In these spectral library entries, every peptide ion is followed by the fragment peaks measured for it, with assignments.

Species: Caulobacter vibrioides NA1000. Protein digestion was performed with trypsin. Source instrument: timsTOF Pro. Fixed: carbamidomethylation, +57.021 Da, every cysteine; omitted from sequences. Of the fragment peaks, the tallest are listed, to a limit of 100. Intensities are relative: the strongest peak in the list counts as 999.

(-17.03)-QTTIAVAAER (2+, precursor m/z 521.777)
ion at 208.072, 21
ion at 239.146, 20
ion at 268.131, 15
ion at 272.118, 18
ion at 284.125, 13
ion at 287.133, 13 = y2-NH3+
ion at 296.119, 12 = b3-H2O+
ion at 298.147, 16
ion at 304.160, 17 = y2+
ion at 308.796, 18
ion at 319.125, 20
ion at 337.184, 12
ion at 344.157, 14
ion at 353.139, 10
ion at 355.184, 12
ion at 358.165, 22
ion at 358.174, 18 = y3-NH3+
ion at 363.202, 30
ion at 364.526, 12
ion at 364.710, 16
ion at 375.191, 48
ion at 381.212, 79
ion at 384.662, 26
ion at 399.222, 266 = a4+
ion at 409.201, 38 = b4-H2O+
ion at 409.212, 41
ion at 409.227, 17
ion at 410.188, 23 = b4-NH3+
ion at 415.242, 20
ion at 427.216, 174 = b4+
ion at 428.210, 16
ion at 429.203, 21 = y4-NH3+
ion at 439.224, 14
ion at 440.234, 16
ion at 442.279, 15
ion at 446.233, 431 = y4+
ion at 446.275, 17
ion at 461.724, 13
ion at 472.215, 11
ion at 480.235, 11
ion at 496.662, 17
ion at 498.253, 108 = b5+
ion at 498.301, 14
ion at 499.242, 14
ion at 499.323, 13
ion at 503.276, 10
ion at 545.302, 544 = y5+
ion at 573.383, 17
ion at 593.359, 25
ion at 597.319, 12 = b6+
ion at 600.325, 12
ion at 610.323, 17
ion at 616.339, 999 = y6+
ion at 616.374, 14
ion at 616.393, 10
ion at 617.530, 18
ion at 682.348, 17
ion at 700.413, 15
ion at 707.385, 24
ion at 707.403, 32
ion at 729.422, 120 = y7+
ion at 729.445, 17
ion at 734.349, 10
ion at 746.431, 17
ion at 794.354, 15
ion at 815.509, 20
ion at 830.465, 14 = y8+
ion at 832.473, 12
ion at 852.424, 12
ion at 855.460, 23
ion at 868.402, 10
ion at 911.481, 10
ion at 1007.530, 11
Certainty: almost certain

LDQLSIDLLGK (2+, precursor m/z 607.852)
ion at 205.152, 36
ion at 225.124, 23
ion at 229.114, 160
ion at 229.120, 160 = b2+
ion at 242.146, 37
ion at 254.151, 19
ion at 258.150, 20
ion at 298.133, 23
ion at 299.135, 24
ion at 301.228, 29
ion at 305.124, 25
ion at 310.204, 26
ion at 312.151, 20
ion at 329.183, 18 = a3+
ion at 331.181, 44
ion at 350.152, 26
ion at 357.175, 269 = b3+
ion at 401.235, 25
ion at 407.227, 20
ion at 412.256, 24
ion at 417.212, 27
ion at 425.233, 39
ion at 429.233, 117 = int LSID
ion at 430.300, 36 = y4+
ion at 434.234, 23
ion at 442.272, 58
ion at 444.203, 19
ion at 445.211, 21
ion at 447.701, 18
ion at 448.203, 25
ion at 448.227, 39
ion at 449.750, 27
ion at 459.294, 98
ion at 462.237, 18
ion at 466.776, 33
ion at 470.260, 77 = b4+
ion at 472.204, 23
ion at 473.361, 26
ion at 477.276, 20
ion at 484.791, 223 = y9-H2O++
ion at 494.292, 62
ion at 494.815, 27
ion at 502.683, 19
ion at 512.248, 29
ion at 514.331, 20
ion at 517.291, 38
ion at 524.305, 38
ion at 530.268, 25
ion at 542.321, 85
ion at 542.795, 75 = y10-NH3++
ion at 543.308, 87
ion at 545.330, 311 = y5+
ion at 547.285, 37
ion at 550.829, 30
ion at 551.323, 18
ion at 558.358, 56
ion at 576.337, 21
ion at 592.348, 24
ion at 598.846, 52 = precursor-H2O++
ion at 600.347, 56
ion at 629.296, 23
ion at 652.365, 18 = b6-H2O+
ion at 652.385, 21
ion at 658.413, 305 = y6+
ion at 660.361, 32
ion at 668.397, 20
ion at 671.444, 99
ion at 698.365, 26
ion at 725.356, 57
ion at 728.405, 29
ion at 728.440, 31
ion at 745.443, 999 = y7+
ion at 749.254, 19
ion at 780.422, 25
ion at 784.455, 22
ion at 785.401, 26 = b7+
ion at 818.510, 96
ion at 844.491, 24
ion at 853.460, 26
ion at 858.532, 288 = y8+
ion at 859.513, 33
ion at 860.636, 20
ion at 873.487, 32
ion at 880.474, 18 = b8-H2O+
ion at 882.458, 18
ion at 884.411, 19
ion at 899.487, 29
ion at 932.546, 55
ion at 933.566, 46
ion at 968.576, 426 = y9-H2O+
ion at 986.587, 150 = y9+
ion at 987.545, 18
ion at 1002.555, 22
ion at 1011.553, 47
ion at 1019.583, 195
ion at 1066.575, 31
ion at 1101.615, 81 = y10+
ion at 1101.668, 20
ion at 1103.604, 28
ion at 1112.575, 20
Certainty: almost certain

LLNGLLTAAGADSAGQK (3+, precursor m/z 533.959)
ion at 217.097, 85
ion at 258.140, 142 = y2-NH3+
ion at 263.099, 78
ion at 267.144, 49
ion at 272.168, 99
ion at 285.152, 154
ion at 288.103, 46
ion at 288.218, 51
ion at 309.115, 45
ion at 314.784, 86
ion at 328.218, 54
ion at 339.164, 58
ion at 354.220, 96
ion at 354.232, 62
ion at 355.160, 69
ion at 368.251, 67
ion at 381.216, 45 = b4-NH3+
ion at 382.587, 81
ion at 386.170, 57
ion at 390.245, 61
ion at 398.237, 57 = b4+
ion at 399.243, 82
ion at 402.689, 51 = y9++
ion at 403.229, 132 = y4+
ion at 403.261, 55
ion at 409.204, 55
ion at 409.246, 41
ion at 410.265, 55
ion at 410.727, 43
ion at 410.762, 80
ion at 412.722, 63
ion at 421.217, 56
ion at 440.237, 56
ion at 441.171, 59
ion at 449.270, 43
ion at 457.741, 61
ion at 457.785, 62
ion at 462.782, 54
ion at 464.239, 94
ion at 472.290, 54
ion at 474.278, 43
ion at 476.210, 88
ion at 476.744, 73
ion at 486.104, 47
ion at 486.283, 304
ion at 490.261, 130 = y5+
ion at 494.292, 110 = b5-NH3+
ion at 499.288, 45
ion at 511.250, 44
ion at 512.323, 105
ion at 517.247, 77
ion at 524.319, 44
ion at 526.326, 59
ion at 546.317, 85
ion at 554.361, 45
ion at 562.346, 48
ion at 568.340, 46
ion at 595.365, 117
ion at 596.410, 73 = a6+
ion at 601.141, 43
ion at 605.288, 726 = y6+
ion at 605.331, 138
ion at 607.388, 45 = b6-NH3+
ion at 608.360, 48
ion at 612.386, 49
ion at 621.389, 43
ion at 623.356, 48
ion at 624.410, 72 = b6+
ion at 633.335, 53
ion at 636.367, 55
ion at 649.367, 44
ion at 652.882, 64
ion at 655.430, 56
ion at 676.335, 255 = y7+
ion at 677.319, 59
ion at 678.840, 81 = y15-NH3++
ion at 683.399, 46
ion at 689.435, 51
ion at 690.422, 138
ion at 695.314, 43
ion at 695.389, 55
ion at 707.440, 393 = b7-H2O+
ion at 707.474, 121
ion at 710.440, 54
ion at 716.344, 59
ion at 723.299, 64
ion at 726.445, 66
ion at 733.320, 83
ion at 733.342, 999 = y8+
ion at 734.409, 52
ion at 736.432, 56
ion at 748.417, 75
ion at 778.476, 158 = b8-H2O+
ion at 796.506, 42 = b8+
ion at 804.386, 450 = y9+
ion at 863.463, 68
ion at 875.420, 455 = y10+
ion at 878.426, 44
ion at 976.474, 115 = y11+
ion at 977.450, 46
Certainty: almost certain

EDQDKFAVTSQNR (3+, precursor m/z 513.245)
ion at 270.921, 66
ion at 321.668, 87
ion at 354.179, 91
ion at 355.154, 68
ion at 369.169, 86
ion at 370.207, 54
ion at 376.009, 39
ion at 377.497, 25
ion at 400.189, 90 = y3-NH3+
ion at 404.525, 84
ion at 406.135, 38
ion at 414.194, 109
ion at 417.222, 50 = y3+
ion at 418.232, 63
ion at 420.167, 34
ion at 436.706, 74
ion at 444.220, 43
ion at 445.205, 34
ion at 452.198, 61
ion at 453.121, 24
ion at 454.177, 45
ion at 467.122, 74
ion at 470.152, 91 = b4-H2O+
ion at 471.197, 45
ion at 481.041, 70
ion at 504.254, 433 = y4+
ion at 505.235, 47
ion at 507.263, 137
ion at 515.322, 75
ion at 526.163, 67
ion at 526.286, 67
ion at 545.272, 47
ion at 546.271, 47
ion at 556.317, 38
ion at 557.105, 34
ion at 561.636, 78
ion at 564.214, 76
ion at 566.970, 18
ion at 581.213, 54
ion at 581.240, 58
ion at 588.270, 36 = y5-NH3+
ion at 593.224, 80
ion at 596.267, 37
ion at 598.246, 111 = b5-H2O+
ion at 605.299, 999 = y5+
ion at 615.281, 50
ion at 616.253, 149 = b5+
ion at 624.285, 63
ion at 630.298, 71
ion at 647.329, 161 = y11++
ion at 667.435, 21
ion at 668.332, 34
ion at 687.287, 78
ion at 687.308, 57
ion at 695.594, 28
ion at 704.313, 42
ion at 704.364, 115 = y6+
ion at 706.360, 71
ion at 728.273, 82
ion at 745.311, 217 = b6-H2O+
ion at 763.326, 103 = b6+
ion at 768.355, 50
ion at 775.410, 115 = y7+
ion at 778.837, 24
ion at 788.381, 43
ion at 798.345, 38
ion at 799.401, 20
ion at 804.333, 61
ion at 809.804, 63
ion at 816.337, 18
ion at 816.358, 76 = b7-H2O+
ion at 834.360, 230 = b7+
ion at 852.401, 25
ion at 887.413, 32
ion at 888.414, 74
ion at 888.442, 43
ion at 915.434, 37 = b8-H2O+
ion at 922.463, 78 = y8+
ion at 926.477, 41
ion at 935.052, 37
Certainty: almost certain

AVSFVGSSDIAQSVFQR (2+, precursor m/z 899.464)
ion at 258.142, 59 = b3+
ion at 334.175, 55 = int VSF
ion at 345.154, 53
ion at 357.173, 547
ion at 371.213, 56
ion at 375.202, 45 = int VFQ
ion at 378.202, 63
ion at 378.217, 44
ion at 385.135, 45
ion at 387.203, 387 = b4-H2O+
ion at 396.173, 76
ion at 401.210, 46
ion at 405.209, 193 = b4+
ion at 407.223, 104
ion at 410.168, 99
ion at 433.241, 62 = int VSFV
ion at 442.256, 46
ion at 450.244, 155 = y3+
ion at 451.216, 73
ion at 455.301, 72
ion at 458.293, 63
ion at 459.233, 72
ion at 476.249, 46
ion at 476.280, 49 = a5+
ion at 477.290, 53
ion at 478.225, 72
ion at 480.204, 76
ion at 488.225, 49
ion at 495.251, 56
ion at 495.266, 82
ion at 501.243, 58
ion at 504.244, 999
ion at 504.282, 253 = b5+
ion at 516.272, 58
ion at 522.291, 65
ion at 523.250, 91
ion at 531.275, 78
ion at 543.242, 254
ion at 549.310, 62 = y4+
ion at 550.260, 68
ion at 561.301, 211 = b6+
ion at 571.383, 72
ion at 574.288, 101
ion at 607.298, 46
ion at 613.268, 65
ion at 614.308, 45
ion at 619.294, 55
ion at 620.729, 59
ion at 622.581, 44
ion at 623.320, 83
ion at 633.300, 86
ion at 634.287, 44
ion at 636.349, 276 = y5+
ion at 637.366, 46
ion at 649.302, 62
ion at 651.313, 498
ion at 653.317, 117
ion at 663.620, 51
ion at 666.311, 47
ion at 671.306, 63
ion at 676.404, 64
ion at 689.684, 65
ion at 692.369, 87
ion at 695.372, 58
ion at 697.365, 96 = y13++
ion at 708.660, 46
ion at 747.379, 62 = y6-NH3+
ion at 752.359, 353
ion at 753.430, 55
ion at 764.398, 182 = y6+
ion at 770.890, 86 = y14++
ion at 781.517, 55
ion at 806.369, 49
ion at 813.435, 44
ion at 814.922, 44
ion at 829.405, 65
ion at 835.436, 117 = y7+
ion at 836.446, 128
ion at 838.441, 59
ion at 839.427, 55
ion at 850.373, 46 = b9+
ion at 872.439, 98
ion at 881.398, 82
ion at 890.463, 51 = precursor-H2O++
ion at 890.955, 139 = precursor-NH3++
ion at 891.910, 78
ion at 948.515, 78 = y8+
ion at 948.561, 49
ion at 955.509, 139
ion at 958.516, 89
ion at 1023.466, 104
ion at 1063.522, 113
ion at 1105.572, 72
ion at 1168.492, 64
ion at 1196.595, 44
ion at 1237.605, 86 = y11+
ion at 1279.603, 47
ion at 1294.640, 605 = y12+
ion at 1417.788, 49
ion at 1797.919, 448
Certainty: almost certain

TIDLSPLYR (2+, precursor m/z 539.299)
ion at 215.132, 19
ion at 229.126, 19
ion at 256.164, 13
ion at 282.212, 11
ion at 298.136, 12 = int DLS-H2O
ion at 298.172, 18
ion at 316.148, 11 = int DLS
ion at 321.149, 20 = y2-NH3+
ion at 330.164, 59 = b3+
ion at 332.195, 10
ion at 338.178, 30 = y2+
ion at 363.197, 11
ion at 382.151, 10
ion at 401.165, 11
ion at 424.228, 26
ion at 426.210, 12
ion at 434.250, 19
ion at 443.244, 22 = b4+
ion at 443.272, 12
ion at 451.263, 13 = y3+
ion at 462.755, 10
ion at 470.328, 12
ion at 477.242, 18
ion at 484.279, 11
ion at 512.271, 25 = b5-H2O+
ion at 532.308, 15
ion at 548.297, 22
ion at 548.316, 252 = y4+
ion at 549.307, 42
ion at 549.327, 86
ion at 575.315, 14
ion at 618.326, 26 = y5-NH3+
ion at 619.310, 11
ion at 635.344, 177
ion at 635.352, 167 = y5+
ion at 647.296, 15
ion at 665.325, 35
ion at 672.341, 10
ion at 739.361, 13
ion at 740.421, 15 = b7+
ion at 748.435, 236 = y6+
ion at 751.345, 13
ion at 785.436, 15
ion at 791.416, 13
ion at 791.443, 10
ion at 845.449, 25 = y7-H2O+
ion at 863.461, 999 = y7+
ion at 863.696, 16
ion at 976.544, 11 = y8+
ion at 1060.571, 80
Certainty: almost certain